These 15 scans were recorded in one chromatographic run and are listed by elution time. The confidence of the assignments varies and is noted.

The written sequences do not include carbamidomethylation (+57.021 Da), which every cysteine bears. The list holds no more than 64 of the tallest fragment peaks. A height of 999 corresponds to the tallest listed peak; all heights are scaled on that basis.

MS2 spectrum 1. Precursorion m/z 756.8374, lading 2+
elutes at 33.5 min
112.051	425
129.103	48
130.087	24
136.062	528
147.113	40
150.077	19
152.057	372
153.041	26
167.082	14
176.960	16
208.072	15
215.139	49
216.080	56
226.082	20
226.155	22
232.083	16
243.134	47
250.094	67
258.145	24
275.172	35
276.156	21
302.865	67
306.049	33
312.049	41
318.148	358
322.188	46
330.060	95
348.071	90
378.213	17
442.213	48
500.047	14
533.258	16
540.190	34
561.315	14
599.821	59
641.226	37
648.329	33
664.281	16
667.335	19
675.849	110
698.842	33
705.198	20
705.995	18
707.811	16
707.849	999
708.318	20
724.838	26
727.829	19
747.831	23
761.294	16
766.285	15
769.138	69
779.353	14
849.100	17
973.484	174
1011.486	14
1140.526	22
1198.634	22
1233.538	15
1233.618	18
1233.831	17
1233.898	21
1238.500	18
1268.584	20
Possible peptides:
#1 M[Oxidation]S[Phospho]PKPELTEEQK - 99%
PTMs: oxidation on M1 and phosphorylation on S2 | Calculated monoisotopic mass: 1511.6579 Da | Intensity explained: 35% | Bonds covered: 6 of 11
Assigned peaks:
147.113,y1
275.172,y2
533.258,y4
973.484,y8
1198.634,y10
599.821,y10(2+)
540.190,b4
766.285,b6
1238.500,b10
129.103,y1-H2O
130.087,y1-NH3
258.145,y2-NH3
442.213,b4-H3PO4
1011.486,b9-H3PO4
1140.526,b10-H3PO4
1268.584,b11-H3PO4
707.849,p-H3PO4(2+)
724.838,p-CH4SO(2+)
747.831,p-H2O(2+)

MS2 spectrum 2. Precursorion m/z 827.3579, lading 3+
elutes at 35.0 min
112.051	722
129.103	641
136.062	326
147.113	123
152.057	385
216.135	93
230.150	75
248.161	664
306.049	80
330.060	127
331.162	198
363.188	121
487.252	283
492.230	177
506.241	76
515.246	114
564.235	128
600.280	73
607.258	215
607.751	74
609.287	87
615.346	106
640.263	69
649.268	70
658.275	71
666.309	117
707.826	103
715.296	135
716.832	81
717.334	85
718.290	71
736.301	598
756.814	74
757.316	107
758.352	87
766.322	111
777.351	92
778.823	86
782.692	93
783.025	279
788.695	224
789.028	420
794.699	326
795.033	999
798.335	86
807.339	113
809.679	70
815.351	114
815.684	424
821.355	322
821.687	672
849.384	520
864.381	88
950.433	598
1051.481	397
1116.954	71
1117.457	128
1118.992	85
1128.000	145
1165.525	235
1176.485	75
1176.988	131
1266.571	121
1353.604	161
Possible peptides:
#1 KSDGVKES[Phospho]SESTNTTIEDEDTK - 65%
#2 KSDGVKESS[Phospho]ESTNTTIEDEDTK - 30%
The fragments leave the site open.
Assigned peaks (best match):
147.113,y1
248.161,y2
363.188,y3
492.230,y4
607.258,y5
736.301,y6
849.384,y7
950.433,y8
1051.481,y9
1165.525,y10
1266.571,y11
1353.604,y12
1176.485,y21(2+)
216.135,b2
331.162,b3
487.252,b5
615.346,b6
564.235,b10(2+)
607.751,b11(2+)
658.275,b12(2+)
715.296,b13(2+)
1116.954,b20(2+)
129.103,y1-H2O
230.150,y2-H2O
718.290,y6-H2O
515.246,b10-H3PO4(2+)
609.287,b12-H3PO4(2+)
649.268,b12-H2O(2+)
666.309,b13-H3PO4(2+)
716.832,b14-H3PO4(2+)
756.814,b14-H2O(2+)
807.339,b15-H2O(2+)
864.381,b16-NH3(2+)
794.699,p-H3PO4(3+)
821.355,p-H2O(3+)
821.687,p-NH3(3+)
717.334,b14-H3PO4(2+) isotope
757.316,b14-H2O(2+) isotope
1117.457,b20(2+) isotope
1176.988,y21(2+) isotope

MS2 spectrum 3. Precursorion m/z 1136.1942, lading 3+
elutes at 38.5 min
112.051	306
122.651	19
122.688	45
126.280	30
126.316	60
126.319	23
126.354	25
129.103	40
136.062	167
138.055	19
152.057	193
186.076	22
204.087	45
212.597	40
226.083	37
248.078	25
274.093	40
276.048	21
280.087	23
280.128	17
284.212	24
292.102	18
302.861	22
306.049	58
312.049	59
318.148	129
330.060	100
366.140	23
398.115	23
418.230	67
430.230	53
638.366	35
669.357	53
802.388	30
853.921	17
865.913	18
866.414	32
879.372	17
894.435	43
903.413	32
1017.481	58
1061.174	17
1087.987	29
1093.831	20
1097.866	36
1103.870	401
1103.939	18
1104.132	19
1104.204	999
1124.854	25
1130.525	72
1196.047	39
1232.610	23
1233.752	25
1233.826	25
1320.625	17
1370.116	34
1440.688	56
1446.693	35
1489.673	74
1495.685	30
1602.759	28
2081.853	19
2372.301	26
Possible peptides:
#1 KTEAPAAPAAQETKS[Phospho]DGAPASDSKPGSSEAAPSSK - 40%
#2 KTEAPAAPAAQET[Phospho]KSDGAPASDSKPGSSEAAPSSK - 20%
The fragments leave the site open.
Assigned peaks (best match):
418.230,y4
1017.481,y11
1232.610,y13
1602.759,y17
865.913,y19(2+)
430.230,b4
669.357,b7
1087.987,b22(2+)
129.103,y1-H2O
903.413,y10-NH3
1320.625,y28-H3PO4(2+)
853.921,b18-H3PO4(2+)
1130.525,p-NH3(3+)
866.414,y19(2+) isotope

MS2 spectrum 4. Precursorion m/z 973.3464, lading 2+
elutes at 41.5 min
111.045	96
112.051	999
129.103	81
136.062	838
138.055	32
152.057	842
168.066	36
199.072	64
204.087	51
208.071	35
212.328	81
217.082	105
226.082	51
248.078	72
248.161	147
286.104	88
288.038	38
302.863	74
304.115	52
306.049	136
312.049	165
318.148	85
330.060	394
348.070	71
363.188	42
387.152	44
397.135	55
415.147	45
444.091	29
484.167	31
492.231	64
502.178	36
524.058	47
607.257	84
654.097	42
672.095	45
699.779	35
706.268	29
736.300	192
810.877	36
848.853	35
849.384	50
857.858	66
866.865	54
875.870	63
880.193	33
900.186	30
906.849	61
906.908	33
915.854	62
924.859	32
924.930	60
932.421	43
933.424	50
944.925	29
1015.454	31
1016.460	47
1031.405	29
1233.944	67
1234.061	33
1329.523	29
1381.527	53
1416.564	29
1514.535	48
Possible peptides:
#1 ESSES[Phospho]TNTT[Phospho]IEDEDTK - 45%
#2 ESSEST[Phospho]NTT[Phospho]IEDEDTK - 15%
#3 ESSES[Phospho]TNT[Phospho]TIEDEDTK - 10%
#4 ESS[Phospho]ESTNTT[Phospho]IEDEDTK - 5%
The fragments leave the site open.
Assigned peaks (best match):
248.161,y2
363.188,y3
492.231,y4
607.257,y5
736.300,y6
849.384,y7
217.082,b2
304.115,b3
129.103,y1-H2O
932.421,y8-H3PO4
199.072,b2-H2O
286.104,b3-H2O
415.147,b4-H2O
502.178,b5-H3PO4
933.424,y8-H3PO4 isotope

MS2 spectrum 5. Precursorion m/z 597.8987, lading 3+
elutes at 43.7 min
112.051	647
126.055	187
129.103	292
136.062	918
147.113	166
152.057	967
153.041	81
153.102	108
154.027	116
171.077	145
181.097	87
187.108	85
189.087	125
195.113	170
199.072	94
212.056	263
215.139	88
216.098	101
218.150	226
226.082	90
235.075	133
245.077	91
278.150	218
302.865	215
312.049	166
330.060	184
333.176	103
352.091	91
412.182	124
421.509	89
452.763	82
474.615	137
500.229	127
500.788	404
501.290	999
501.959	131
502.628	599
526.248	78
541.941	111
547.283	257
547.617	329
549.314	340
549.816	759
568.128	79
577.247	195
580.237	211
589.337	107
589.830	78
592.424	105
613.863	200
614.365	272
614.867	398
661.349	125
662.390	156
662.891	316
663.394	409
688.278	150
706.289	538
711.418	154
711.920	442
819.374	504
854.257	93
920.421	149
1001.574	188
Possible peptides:
#1 ES[Phospho]SDSANTTIEDEDAK - 35%
#2 ESS[Phospho]DSANTTIEDEDAK - 30%
#3 ESSDS[Phospho]ANTTIEDEDAK - 20%
The fragments leave the site open.
Assigned peaks (best match):
147.113,y1
218.150,y2
333.176,y3
577.247,y5
706.289,y6
819.374,y7
920.421,y8
129.103,y1-H2O
688.278,y6-H2O
199.072,b2-H3PO4
568.128,b5-H2O
854.257,b8-H2O

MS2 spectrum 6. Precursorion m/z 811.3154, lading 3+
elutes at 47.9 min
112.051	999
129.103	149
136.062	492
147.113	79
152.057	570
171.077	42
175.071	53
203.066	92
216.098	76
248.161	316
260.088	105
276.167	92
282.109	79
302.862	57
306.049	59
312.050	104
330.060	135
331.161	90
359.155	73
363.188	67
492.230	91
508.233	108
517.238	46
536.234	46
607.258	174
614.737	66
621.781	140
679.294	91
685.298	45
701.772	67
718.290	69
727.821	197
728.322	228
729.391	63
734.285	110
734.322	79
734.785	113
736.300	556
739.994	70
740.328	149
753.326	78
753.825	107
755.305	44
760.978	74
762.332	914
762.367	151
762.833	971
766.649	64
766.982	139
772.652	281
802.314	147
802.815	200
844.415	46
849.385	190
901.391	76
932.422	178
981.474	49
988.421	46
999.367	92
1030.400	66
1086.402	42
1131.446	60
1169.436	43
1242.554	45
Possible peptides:
#1 SDGVKES[Phospho]SESTNTT[Phospho]IEDEDTK - 60%
#2 SDGVKESS[Phospho]ESTNTT[Phospho]IEDEDTK - 35%
The fragments leave the site open.
Assigned peaks (best match):
147.113,y1
248.161,y2
363.188,y3
492.230,y4
607.258,y5
736.300,y6
849.385,y7
1030.400,y8
1131.446,y9
203.066,b2
260.088,b3
359.155,b4
999.367,b9
1086.402,b10
701.772,b13(2+)
129.103,y1-H2O
718.290,y6-H2O
932.422,y8-H3PO4
517.238,y9-H3PO4(2+)
614.737,y10-NH3(2+)
901.391,b9-H3PO4
988.421,b10-H3PO4
1169.436,b11-H2O
175.071,a2
331.161,a4

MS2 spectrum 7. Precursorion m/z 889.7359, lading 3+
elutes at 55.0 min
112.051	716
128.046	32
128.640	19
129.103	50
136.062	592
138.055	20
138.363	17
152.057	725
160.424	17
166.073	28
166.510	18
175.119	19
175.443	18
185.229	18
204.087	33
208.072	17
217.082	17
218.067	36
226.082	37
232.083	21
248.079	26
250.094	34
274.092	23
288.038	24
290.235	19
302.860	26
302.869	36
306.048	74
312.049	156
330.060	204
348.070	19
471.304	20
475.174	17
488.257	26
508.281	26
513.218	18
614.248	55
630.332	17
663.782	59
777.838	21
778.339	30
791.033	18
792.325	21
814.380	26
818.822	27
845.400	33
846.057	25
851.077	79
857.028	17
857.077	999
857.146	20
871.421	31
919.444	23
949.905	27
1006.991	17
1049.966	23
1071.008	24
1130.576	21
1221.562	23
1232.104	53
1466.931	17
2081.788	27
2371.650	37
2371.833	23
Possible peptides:
#1 KANDESNEHSDVIDSQELSKVS[Phospho]R - 80%
#2 KANDESNEHSDVIDSQELS[Phospho]KVSR - 5%
The fragments leave the site open.
Assigned peaks (best match):
175.119,y1
513.218,b9(2+)
614.248,b11(2+)
663.782,b12(2+)
777.838,b14(2+)
949.905,b17(2+)
1049.966,b19(2+)
471.304,y4-H3PO4
508.281,y9-H3PO4(2+)
1130.576,y10-H3PO4
1071.008,y19-H3PO4(2+)
857.077,p-H3PO4(3+)
778.339,b14(2+) isotope

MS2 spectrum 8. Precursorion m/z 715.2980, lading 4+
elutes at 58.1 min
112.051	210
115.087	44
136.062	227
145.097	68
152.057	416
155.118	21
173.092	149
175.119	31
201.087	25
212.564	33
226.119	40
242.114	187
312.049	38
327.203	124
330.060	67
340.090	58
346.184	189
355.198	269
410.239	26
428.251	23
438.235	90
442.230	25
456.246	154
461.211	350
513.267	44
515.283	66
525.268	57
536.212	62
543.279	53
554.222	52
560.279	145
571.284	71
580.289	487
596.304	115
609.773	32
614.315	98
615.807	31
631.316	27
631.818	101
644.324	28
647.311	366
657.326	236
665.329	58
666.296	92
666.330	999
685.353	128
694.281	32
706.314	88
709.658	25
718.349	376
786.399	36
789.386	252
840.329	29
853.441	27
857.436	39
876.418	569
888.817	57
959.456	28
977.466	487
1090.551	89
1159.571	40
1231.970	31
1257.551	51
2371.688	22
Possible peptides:
#1 AEGAAT[Phospho]EEEGT[Phospho]PKESEPQAAAEPAEAK - 20%
#2 AEGAAT[Phospho]EEEGTPKES[Phospho]EPQAAAEPAEAK - 20%
#3 AEGAATEEEGT[Phospho]PKES[Phospho]EPQAAAEPAEAK - 20%
The fragments leave the site open.
Assigned peaks (best match):
515.283,y5
644.324,y6
786.399,y8
857.436,y9
201.087,b2
888.817,b16(2+)
173.092,a2

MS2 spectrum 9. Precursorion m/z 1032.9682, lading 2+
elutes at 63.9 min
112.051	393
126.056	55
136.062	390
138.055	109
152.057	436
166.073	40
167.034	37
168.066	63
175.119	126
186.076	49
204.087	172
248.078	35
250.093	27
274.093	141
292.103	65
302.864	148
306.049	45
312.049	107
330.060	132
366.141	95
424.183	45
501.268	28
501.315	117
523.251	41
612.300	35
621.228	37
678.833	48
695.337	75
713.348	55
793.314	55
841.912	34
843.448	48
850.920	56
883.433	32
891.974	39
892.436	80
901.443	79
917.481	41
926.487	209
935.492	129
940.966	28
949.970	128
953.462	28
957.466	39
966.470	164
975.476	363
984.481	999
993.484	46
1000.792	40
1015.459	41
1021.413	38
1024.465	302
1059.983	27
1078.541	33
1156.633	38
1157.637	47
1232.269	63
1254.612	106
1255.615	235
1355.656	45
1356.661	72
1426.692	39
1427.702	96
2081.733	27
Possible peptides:
#1 S[Phospho]PTSSVATPSSTIST[Phospho]PTKR - 45%
#2 S[Phospho]PTSSVATPSSTIS[Phospho]TPTKR - 25%
#3 S[Phospho]PTSSVATPSST[Phospho]ISTPTKR - 5%
#4 S[Phospho]PTSSVATPSS[Phospho]TISTPTKR - 5%
The fragments leave the site open.
Assigned peaks (best match):
175.119,y1
501.315,y4
1254.612,y11
1355.656,y12
1426.692,y13
966.470,y8-NH3
1156.633,y11-H3PO4
841.912,y16-NH3(2+)
892.436,y17-NH3(2+)
621.228,b6-H2O
612.300,b7-H3PO4
713.348,b8-H3PO4
793.314,b8-H2O
1157.637,y11-H3PO4 isotope
1356.661,y12 isotope

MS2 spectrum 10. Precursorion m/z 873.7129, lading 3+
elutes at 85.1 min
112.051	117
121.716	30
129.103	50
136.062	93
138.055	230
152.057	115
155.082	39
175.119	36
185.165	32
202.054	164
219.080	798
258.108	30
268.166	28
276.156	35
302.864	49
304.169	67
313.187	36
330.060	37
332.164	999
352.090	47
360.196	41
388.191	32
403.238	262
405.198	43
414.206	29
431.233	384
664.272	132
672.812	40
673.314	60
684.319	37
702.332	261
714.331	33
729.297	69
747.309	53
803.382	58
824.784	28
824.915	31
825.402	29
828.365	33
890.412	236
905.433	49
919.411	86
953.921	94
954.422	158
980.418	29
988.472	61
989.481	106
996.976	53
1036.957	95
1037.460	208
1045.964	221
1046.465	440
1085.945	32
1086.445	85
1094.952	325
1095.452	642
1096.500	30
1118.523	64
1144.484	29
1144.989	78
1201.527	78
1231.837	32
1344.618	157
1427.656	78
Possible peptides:
#1 AM[Oxidation]IVPSS[Phospho]PSKT[Phospho]PEEVSTPAEEEK - 95%
PTMs: oxidation on M2, phosphorylation on S7 and phosphorylation on T11 | Calculated monoisotopic mass: 2618.1112 Da | Intensity explained: 76% | Bonds covered: 12 of 22
Assigned peaks:
276.156,y2
405.198,y3
702.332,y6
803.382,y7
890.412,y8
989.481,y9
1118.523,y10
1344.618,y12
672.812,y12(2+)
919.411,y16(2+)
1094.952,y19(2+)
1144.484,y20(2+)
219.080,b2
332.164,b3
431.233,b4
129.103,y1-H2O
684.319,y6-H2O
1427.656,y13-H3PO4
714.331,y13-H3PO4(2+)
953.921,y17-H3PO4(2+)
1045.964,y19-H3PO4(2+)
1085.945,y19-H2O(2+)
1086.445,y19-NH3(2+)
155.082,b2-CH4SO
268.166,b3-CH4SO
304.169,a3
403.238,a4
313.187,internal PSK
352.090,internal PSS[Phospho]
360.196,internal M[Oxidation]IV
664.272,internal PSS[Phospho]PSK
673.314,y12(2+) isotope
954.422,y17-H3PO4(2+) isotope
1046.465,y19-H3PO4(2+) isotope
1095.452,y19(2+) isotope

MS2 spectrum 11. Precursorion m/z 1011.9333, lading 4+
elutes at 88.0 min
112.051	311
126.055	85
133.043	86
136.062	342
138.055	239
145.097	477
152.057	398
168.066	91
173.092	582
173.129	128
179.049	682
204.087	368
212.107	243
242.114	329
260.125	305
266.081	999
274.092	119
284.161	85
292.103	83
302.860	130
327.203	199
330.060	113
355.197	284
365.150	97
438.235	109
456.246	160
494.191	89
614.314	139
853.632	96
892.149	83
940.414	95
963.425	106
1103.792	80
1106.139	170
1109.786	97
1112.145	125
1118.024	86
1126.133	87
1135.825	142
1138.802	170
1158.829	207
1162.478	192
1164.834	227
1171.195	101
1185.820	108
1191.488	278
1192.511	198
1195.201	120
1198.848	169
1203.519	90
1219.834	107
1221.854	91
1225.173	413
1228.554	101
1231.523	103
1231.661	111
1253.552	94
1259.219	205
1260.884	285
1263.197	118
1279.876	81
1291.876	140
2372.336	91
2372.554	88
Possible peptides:
#1 TASLTSASS[Phospho]VDGSRPQACTHSESSEGLGQVNHTMEVSC - 10%
#2 TASLTS[Phospho]ASSVDGSRPQACTHSESSEGLGQVNHTMEVSC - 10%
#3 TASLTSAS[Phospho]SVDGSRPQACTHSESSEGLGQVNHTMEVSC - 5%
#4 TASLTSASSVDGS[Phospho]RPQACTHSESSEGLGQVNHTMEVSC - 5%
The fragments leave the site open.
Assigned peaks (best match):
179.049,y1
266.081,y2
365.150,y3
494.191,y4
963.425,y26(3+)
173.092,b2
260.125,b3
242.114,b3-H2O
355.197,b4-H2O
456.246,b5-H2O
614.314,b7-H2O
145.097,a2
133.043,immonium C(cam)

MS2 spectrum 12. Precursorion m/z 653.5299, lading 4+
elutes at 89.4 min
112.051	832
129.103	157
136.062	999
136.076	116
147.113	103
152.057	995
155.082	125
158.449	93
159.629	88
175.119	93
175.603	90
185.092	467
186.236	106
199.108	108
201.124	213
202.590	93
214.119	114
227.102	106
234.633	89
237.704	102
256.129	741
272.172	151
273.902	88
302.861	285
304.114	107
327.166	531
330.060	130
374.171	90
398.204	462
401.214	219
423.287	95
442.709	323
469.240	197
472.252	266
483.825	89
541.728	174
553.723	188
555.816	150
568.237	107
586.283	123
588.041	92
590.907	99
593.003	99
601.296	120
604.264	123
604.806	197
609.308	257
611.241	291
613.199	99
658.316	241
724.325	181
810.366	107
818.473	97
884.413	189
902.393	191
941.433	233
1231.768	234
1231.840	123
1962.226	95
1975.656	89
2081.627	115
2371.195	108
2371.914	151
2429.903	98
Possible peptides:
#1 [Acetyl]-AAAAAAGPSPGSGPGDS[Phospho]PEGPEGEAPER - 60%
#2 [Acetyl]-AAAAAAGPSPGS[Phospho]GPGDSPEGPEGEAPER - 15%
#3 [Acetyl]-AAAAAAGPS[Phospho]PGSGPGDSPEGPEGEAPER - 15%
The fragments leave the site open.
Assigned peaks (best match):
175.119,y1
401.214,y3
472.252,y4
601.296,y5
658.316,y6
884.413,y8
442.709,y8(2+)
941.433,y9
185.092,b2
256.129,b3
327.166,b4
398.204,b5
469.240,b6
902.393,y19-H3PO4(2+)
214.119,internal AAA

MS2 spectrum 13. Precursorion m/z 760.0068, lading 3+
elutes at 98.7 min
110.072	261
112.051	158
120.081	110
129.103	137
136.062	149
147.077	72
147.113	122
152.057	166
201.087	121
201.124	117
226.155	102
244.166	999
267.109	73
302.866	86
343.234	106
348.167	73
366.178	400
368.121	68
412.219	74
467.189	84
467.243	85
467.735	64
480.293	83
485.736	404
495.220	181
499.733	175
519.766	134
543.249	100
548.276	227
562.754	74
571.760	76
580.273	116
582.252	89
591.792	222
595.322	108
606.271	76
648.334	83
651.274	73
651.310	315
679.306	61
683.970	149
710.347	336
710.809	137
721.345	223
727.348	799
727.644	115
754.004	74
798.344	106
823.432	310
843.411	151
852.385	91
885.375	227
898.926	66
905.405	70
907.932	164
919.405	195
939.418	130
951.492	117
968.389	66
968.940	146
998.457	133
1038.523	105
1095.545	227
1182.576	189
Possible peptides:
#1 DLHESS[Phospho]FSLSGSQIDDHVPK - 65%
#2 DLHESSFS[Phospho]LSGSQIDDHVPK - 30%
The fragments leave the site open.
Assigned peaks (best match):
147.113,y1
244.166,y2
343.234,y3
480.293,y4
595.322,y5
710.347,y6
823.432,y7
412.219,y7(2+)
951.492,y8
1038.523,y9
519.766,y9(2+)
1095.545,y10
548.276,y10(2+)
1182.576,y11
591.792,y11(2+)
648.334,y12(2+)
683.970,y18(3+)
366.178,b3
495.220,b4
582.252,b5
968.389,b17(2+)
129.103,y1-H2O
226.155,y2-H2O
467.243,y8-H2O(2+)
467.735,y8-NH3(2+)
843.411,y16-H3PO4(2+)
907.932,y17-H3PO4(2+)
348.167,b3-H2O
651.274,b6-H3PO4
798.344,b7-H3PO4
885.375,b8-H3PO4
998.457,b9-H3PO4
499.733,b9-H3PO4(2+)
543.249,b10-H3PO4(2+)
571.760,b11-H3PO4(2+)
679.306,b13-H3PO4(2+)
919.405,b17-H3PO4(2+)
968.940,b18-H3PO4(2+)
201.124,a2
727.348,p-H3PO4(3+)
754.004,p-H2O(3+)
267.109,internal HE
368.121,internal DDH
467.189,internal DDHV
110.072,immonium H
120.081,immonium F

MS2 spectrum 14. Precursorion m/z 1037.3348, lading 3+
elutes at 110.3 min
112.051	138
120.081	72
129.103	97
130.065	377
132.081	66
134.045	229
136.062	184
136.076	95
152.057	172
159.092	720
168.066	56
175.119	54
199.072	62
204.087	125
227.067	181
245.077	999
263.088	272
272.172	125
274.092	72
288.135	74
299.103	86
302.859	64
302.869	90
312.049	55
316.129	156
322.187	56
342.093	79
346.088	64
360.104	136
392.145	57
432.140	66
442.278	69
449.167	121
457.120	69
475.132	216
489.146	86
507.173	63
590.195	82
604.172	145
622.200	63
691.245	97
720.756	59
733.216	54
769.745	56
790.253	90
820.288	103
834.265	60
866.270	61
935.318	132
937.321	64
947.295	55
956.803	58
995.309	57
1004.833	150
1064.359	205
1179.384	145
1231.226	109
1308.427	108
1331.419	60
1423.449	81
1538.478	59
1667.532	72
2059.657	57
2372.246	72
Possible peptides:
#1 AIHS[Phospho]SDEDEDEDDEEDFEDDDEWED - 60%
#2 AIHSS[Phospho]DEDEDEDDEEDFEDDDEWED - 40%
The fragments leave the site open.
Assigned peaks (best match):
134.045,y1
263.088,y2
449.167,y3
322.187,b3
691.245,b6
820.288,b7
935.318,b8
1064.359,b9
1179.384,b10
590.195,b10(2+)
1308.427,b11
1423.449,b12
1538.478,b13
769.745,b13(2+)
1667.532,b14
834.265,b14(2+)
1331.419,b22(2+)
245.077,y2-H2O
790.253,y6-H2O
720.756,b13-H3PO4(2+)
947.295,b16-H2O(2+)
288.135,internal EW-CO
316.129,internal EW
342.093,internal DED-H2O
346.088,internal DDD
360.104,internal DED
392.145,internal EDF
475.132,internal DEDD
489.146,internal DEDE
507.173,internal DFED
120.081,immonium F
159.092,immonium W

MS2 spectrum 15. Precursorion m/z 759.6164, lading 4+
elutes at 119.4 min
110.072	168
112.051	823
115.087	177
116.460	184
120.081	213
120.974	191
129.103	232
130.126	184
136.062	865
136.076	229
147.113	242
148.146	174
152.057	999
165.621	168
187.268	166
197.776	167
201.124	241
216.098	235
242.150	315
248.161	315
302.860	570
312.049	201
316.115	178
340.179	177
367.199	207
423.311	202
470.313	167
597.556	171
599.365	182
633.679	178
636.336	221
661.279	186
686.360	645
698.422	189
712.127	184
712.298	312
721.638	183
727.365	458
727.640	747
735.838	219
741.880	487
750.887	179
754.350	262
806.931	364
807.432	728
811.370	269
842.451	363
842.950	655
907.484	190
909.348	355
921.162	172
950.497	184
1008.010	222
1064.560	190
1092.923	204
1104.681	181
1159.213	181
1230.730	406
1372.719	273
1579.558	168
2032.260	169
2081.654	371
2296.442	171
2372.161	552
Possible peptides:
#1 GAGGS[Phospho]REDVLDSQALQTGELDSAHSLLTK - 90%
PTMs: phosphorylation on S5 | Calculated monoisotopic mass: 3034.4245 Da | Intensity explained: 24% | Bonds covered: 7 of 28
Assigned peaks:
147.113,y1
248.161,y2
698.422,y6
686.360,y13(2+)
806.931,y15(2+)
842.451,y16(2+)
909.348,b9
712.298,b14(2+)
129.103,y1-H2O
741.880,y14-NH3(2+)
811.370,b9-H3PO4
110.072,immonium H
842.950,y16(2+) isotope

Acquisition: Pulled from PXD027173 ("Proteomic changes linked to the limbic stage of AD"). Organism of origin: Homo sapiens. The sample: material: brain tissue, entorhinal cortex; clinical group: Alzheimer's disease (Braak stage III-IV); extract: Fe(III)-IMAC phosphopeptide enrichment. Cleaved with trypsin. Acquired on Q Exactive HF with HCD.